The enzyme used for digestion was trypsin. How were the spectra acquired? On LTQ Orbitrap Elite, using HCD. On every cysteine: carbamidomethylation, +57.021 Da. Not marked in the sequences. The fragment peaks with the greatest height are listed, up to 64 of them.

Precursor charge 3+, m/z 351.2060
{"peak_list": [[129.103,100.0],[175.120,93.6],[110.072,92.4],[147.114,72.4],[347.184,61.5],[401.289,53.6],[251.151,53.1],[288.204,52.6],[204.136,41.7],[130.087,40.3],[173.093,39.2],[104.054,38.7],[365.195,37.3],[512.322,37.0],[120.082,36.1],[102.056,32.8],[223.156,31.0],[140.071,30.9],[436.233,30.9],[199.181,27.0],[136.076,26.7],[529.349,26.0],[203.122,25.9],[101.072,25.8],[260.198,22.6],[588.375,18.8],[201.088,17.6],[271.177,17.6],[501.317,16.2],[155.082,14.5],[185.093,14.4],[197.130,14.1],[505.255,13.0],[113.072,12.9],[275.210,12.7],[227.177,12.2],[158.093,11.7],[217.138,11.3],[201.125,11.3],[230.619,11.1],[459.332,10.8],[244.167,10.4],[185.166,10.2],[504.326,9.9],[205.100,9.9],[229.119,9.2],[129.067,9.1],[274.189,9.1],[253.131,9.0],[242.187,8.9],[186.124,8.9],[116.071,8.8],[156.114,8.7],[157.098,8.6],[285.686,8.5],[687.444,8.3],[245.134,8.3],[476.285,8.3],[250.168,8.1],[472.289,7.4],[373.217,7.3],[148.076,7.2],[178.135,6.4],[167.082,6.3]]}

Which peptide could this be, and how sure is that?
HLNASQIIR [99%]

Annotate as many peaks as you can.
  101.072 imm. Q
  110.072 imm. H
  158.093 y1-NH3
  175.120 y1
  199.181 int. II-CO
  223.156 a2
  227.177 int. II
  251.151 b2
  253.131 b5-H2O^2
  271.177 y2-NH3
  288.204 y2
  347.184 b3-H2O
  365.195 b3
  401.289 y3
  436.233 b4
  505.255 b5-H2O
  512.322 y4-NH3
  529.349 y4

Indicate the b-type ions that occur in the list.
b2, b3 and b4.

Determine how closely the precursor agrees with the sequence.
The calculated m/z comes out at 351.2051, for an error of +2.6 ppm.

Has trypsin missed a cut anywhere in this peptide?
Missed sites: 0.

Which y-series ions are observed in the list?
y1, y2, y3 and y4.